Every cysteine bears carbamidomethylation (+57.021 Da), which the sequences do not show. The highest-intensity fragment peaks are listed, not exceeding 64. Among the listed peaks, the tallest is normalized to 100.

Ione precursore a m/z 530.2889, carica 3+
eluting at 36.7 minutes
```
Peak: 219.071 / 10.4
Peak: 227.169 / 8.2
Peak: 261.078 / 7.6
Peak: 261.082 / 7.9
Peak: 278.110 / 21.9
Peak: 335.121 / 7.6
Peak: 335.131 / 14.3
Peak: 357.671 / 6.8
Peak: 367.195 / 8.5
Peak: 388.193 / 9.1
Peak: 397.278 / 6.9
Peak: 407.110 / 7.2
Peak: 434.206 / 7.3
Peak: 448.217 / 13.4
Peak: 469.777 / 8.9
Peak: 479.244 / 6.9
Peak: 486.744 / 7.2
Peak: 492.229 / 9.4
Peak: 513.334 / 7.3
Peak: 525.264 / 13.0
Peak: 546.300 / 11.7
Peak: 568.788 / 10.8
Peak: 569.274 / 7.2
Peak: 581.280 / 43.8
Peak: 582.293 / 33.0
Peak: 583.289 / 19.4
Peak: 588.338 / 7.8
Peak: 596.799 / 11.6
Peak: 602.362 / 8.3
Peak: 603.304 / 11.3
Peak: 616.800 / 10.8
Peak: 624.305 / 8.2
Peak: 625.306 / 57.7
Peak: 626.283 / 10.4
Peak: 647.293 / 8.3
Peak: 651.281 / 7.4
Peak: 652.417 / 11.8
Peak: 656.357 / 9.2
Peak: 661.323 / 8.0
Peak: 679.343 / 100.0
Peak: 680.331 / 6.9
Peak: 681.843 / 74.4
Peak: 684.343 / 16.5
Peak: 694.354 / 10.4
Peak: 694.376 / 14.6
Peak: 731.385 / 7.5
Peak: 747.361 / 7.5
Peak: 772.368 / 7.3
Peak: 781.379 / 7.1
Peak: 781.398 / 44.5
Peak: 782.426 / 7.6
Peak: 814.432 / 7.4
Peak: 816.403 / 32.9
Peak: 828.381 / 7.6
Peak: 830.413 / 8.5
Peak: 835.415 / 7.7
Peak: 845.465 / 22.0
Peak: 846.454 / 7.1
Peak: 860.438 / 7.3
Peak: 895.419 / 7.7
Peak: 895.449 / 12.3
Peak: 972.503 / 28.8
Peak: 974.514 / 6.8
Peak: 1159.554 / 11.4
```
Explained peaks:
y3 +YGK	367.195
y5 +SA	525.264
y6 +G	582.293
y7 +P	679.343
y8 +H	816.403
y10 +GV	972.503
y10++	486.744
y12++ +GY	596.799
y13++ +G	625.306
y14++ +I	681.843
b4	397.278
y7-H2O	661.323
y13-NH3++	616.800
Possible identities:
1. IIIGGYGVHPGSAYGK	0.99
Chemical formula: C74H113N19O20 | Precursor mass error: +2.5 ppm | Explained intensity: 41% | Bond coverage: 9 of 15 | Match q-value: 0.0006 | Protein's organism: Candidatus Lokiarchaeum | Neutral mass: 1587.845 Da

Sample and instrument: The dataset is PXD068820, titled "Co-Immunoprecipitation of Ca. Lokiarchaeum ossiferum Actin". The analysed material came from Candidatus Lokiarchaeum ossiferum. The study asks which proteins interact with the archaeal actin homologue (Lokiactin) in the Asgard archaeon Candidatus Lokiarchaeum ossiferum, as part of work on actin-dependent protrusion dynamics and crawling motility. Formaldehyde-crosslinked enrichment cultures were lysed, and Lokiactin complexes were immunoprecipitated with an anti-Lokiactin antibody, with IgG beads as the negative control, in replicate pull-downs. Conditions of this sample: material: formaldehyde-crosslinked cell lysate; treatment: IgG beads (control); extract: immunoprecipitation, on-bead digest. Proteins were proteolysed with trypsin. Recorded on timsTOF HT.